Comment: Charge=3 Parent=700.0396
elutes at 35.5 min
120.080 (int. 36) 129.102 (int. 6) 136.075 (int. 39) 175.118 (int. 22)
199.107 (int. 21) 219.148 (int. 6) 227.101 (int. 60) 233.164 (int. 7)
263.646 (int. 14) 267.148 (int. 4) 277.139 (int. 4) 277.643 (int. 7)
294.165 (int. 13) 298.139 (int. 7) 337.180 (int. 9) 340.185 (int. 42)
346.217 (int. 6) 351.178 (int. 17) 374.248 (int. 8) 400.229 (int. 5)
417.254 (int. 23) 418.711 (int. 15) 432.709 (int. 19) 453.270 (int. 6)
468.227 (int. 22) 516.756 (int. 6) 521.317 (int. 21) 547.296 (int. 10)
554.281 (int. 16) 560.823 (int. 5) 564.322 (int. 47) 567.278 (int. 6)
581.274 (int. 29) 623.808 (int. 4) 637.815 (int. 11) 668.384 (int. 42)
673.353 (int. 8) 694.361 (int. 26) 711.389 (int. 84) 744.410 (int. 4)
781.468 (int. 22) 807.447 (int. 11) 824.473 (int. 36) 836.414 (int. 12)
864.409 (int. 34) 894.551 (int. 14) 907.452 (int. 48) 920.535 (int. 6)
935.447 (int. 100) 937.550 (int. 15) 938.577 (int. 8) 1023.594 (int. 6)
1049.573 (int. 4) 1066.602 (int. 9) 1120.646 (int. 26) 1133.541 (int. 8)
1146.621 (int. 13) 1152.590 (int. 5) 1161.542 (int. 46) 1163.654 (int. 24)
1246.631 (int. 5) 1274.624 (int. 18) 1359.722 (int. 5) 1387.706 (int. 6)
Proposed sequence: RHPYFYAPELLFFAK(carb)R
Confidence: 0.90
Chemical formula: C103H144N26O22
Monoisotopic mass: 2097.0949 Da
Matched intensity: 80%
Bond coverage: 13 of 15
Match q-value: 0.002
Species: Homo sapiens
Neutral mass: 2097.097 Da
Stretches of unproven order: R1-H2, P3-Y4
Labelled peaks:
120.080 (int. 36)[F immonium] 129.102 (int. 6)[?] 136.075 (int. 39)[Y immonium] 175.118 (int. 22)[y1]
199.107 (int. 21)[int(PE-CO)] 219.148 (int. 6)[?] 227.101 (int. 60)[int(PE)] 233.164 (int. 7)[?]
263.646 (int. 14)[?] 267.148 (int. 4)[?] 277.139 (int. 4)[b2-NH3] 277.643 (int. 7)[b4(2+)]
294.165 (int. 13)[b2] 298.139 (int. 7)[int(APE)] 337.180 (int. 9)[?] 340.185 (int. 42)[int(PEL)]
346.217 (int. 6)[y2] 351.178 (int. 17)[b5(2+)] 374.248 (int. 8)[?] 400.229 (int. 5)[y3-NH3]
417.254 (int. 23)[y3] 418.711 (int. 15)[?] 432.709 (int. 19)[b6(2+)] 453.270 (int. 6)[int(PELL)]
468.227 (int. 22)[b7(2+)] 516.756 (int. 6)[b8(2+)] 521.317 (int. 21)[?] 547.296 (int. 10)[y4-NH3]
554.281 (int. 16)[b4] 560.823 (int. 5)[?] 564.322 (int. 47)[y4] 567.278 (int. 6)[?]
581.274 (int. 29)[b9(2+)] 623.808 (int. 4)[?] 637.815 (int. 11)[b10(2+)] 668.384 (int. 42)[?]
673.353 (int. 8)[?] 694.361 (int. 26)[b11(2+)] 711.389 (int. 84)[y5] 744.410 (int. 4)[?]
781.468 (int. 22)[?] 807.447 (int. 11)[y6-NH3] 824.473 (int. 36)[y6] 836.414 (int. 12)[a6]
864.409 (int. 34)[b6] 894.551 (int. 14)[?] 907.452 (int. 48)[a7] 920.535 (int. 6)[y7-NH3]
935.447 (int. 100)[b7] 937.550 (int. 15)[y7] 938.577 (int. 8)[?] 1023.594 (int. 6)[?]
1049.573 (int. 4)[y8-NH3] 1066.602 (int. 9)[y8] 1120.646 (int. 26)[?] 1133.541 (int. 8)[a9]
1146.621 (int. 13)[y9-NH3] 1152.590 (int. 5)[?] 1161.542 (int. 46)[b9] 1163.654 (int. 24)[y9]
1246.631 (int. 5)[a10] 1274.624 (int. 18)[b10] 1359.722 (int. 5)[?] 1387.706 (int. 6)[b11]

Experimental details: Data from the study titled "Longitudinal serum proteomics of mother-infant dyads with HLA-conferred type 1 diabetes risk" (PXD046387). The material is from Homo sapiens. Serum diluted in 8 M urea, reduced (DTT), alkylated (IAA), trypsin digested, SepPak desalted; 500 ng on EASY-nLC 1200 with 40 cm C18 column, Q Exactive HF, data-dependent top-15 HCD. Experimental condition: material: serum; clinical group: HLA-conferred type 1 diabetes risk; time: time of delivery. The protease used was trypsin. Acquisition details: instrument Q Exactive HF, fragmentation HCD.